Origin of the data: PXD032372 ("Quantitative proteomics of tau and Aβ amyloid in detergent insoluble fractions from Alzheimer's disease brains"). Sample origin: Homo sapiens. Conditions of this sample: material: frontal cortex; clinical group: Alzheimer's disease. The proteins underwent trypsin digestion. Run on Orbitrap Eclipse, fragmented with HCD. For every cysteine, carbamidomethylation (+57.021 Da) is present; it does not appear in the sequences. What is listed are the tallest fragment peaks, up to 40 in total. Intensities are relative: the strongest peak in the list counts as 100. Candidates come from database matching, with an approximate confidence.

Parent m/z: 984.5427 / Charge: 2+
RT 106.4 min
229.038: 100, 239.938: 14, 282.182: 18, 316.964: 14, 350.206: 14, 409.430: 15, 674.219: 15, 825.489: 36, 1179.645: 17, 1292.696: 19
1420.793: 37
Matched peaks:
b7: 825.489
b10 +PQE: 1179.645
b11 +L: 1292.696
b12 +Q: 1420.793
PAL internal: 282.182
Candidates, best first:
1) RVDIEVLPQELQPALTF [80%]
2) anything else [20%]